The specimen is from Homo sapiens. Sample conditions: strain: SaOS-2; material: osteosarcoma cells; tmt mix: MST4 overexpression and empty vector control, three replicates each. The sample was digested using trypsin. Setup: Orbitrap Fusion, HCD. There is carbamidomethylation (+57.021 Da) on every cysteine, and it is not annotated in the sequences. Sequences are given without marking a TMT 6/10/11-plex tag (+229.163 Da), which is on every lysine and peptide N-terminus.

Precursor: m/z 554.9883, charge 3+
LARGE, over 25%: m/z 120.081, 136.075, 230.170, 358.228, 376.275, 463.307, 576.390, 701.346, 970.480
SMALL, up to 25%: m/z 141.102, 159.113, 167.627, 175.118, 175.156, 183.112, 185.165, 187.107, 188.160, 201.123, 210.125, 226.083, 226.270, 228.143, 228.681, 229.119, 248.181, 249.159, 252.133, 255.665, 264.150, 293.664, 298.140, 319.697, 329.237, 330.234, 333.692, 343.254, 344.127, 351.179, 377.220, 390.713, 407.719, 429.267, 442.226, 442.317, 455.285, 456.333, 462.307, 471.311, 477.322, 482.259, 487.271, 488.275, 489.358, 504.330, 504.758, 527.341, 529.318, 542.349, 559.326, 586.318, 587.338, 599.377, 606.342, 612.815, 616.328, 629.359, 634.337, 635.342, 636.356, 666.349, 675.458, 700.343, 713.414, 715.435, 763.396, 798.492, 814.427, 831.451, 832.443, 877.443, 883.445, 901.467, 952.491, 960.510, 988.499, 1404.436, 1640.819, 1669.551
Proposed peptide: QPMDLSSVISK - almost certain
Modified residues: only the fixed ones
Calculated monoisotopic mass: 1661.9428 Da
Error: +0.2 ppm
Share of listed intensity explained: 57%
Backbone bonds with an ion: 10 of 10
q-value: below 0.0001
Organism: Homo sapiens
Measured neutral mass: 1661.943 Da
Fragment ions: 376.275 y1; 463.307 y2; 576.390 y3; 675.458 y4; 358.228 b1; 455.285 b2; 586.318 b3; 701.346 b4; 814.427 b5; 901.467 b6; 988.499 b7; 883.445 b6-H2O; 970.480 b7-H2O; 330.234 a1; 159.113 int. SV-CO; 183.112 int. LS-H2O; 187.107 int. SV; 201.123 int. LS; 229.119 int. DL; 344.127 int. PMD; 230.170 whole tag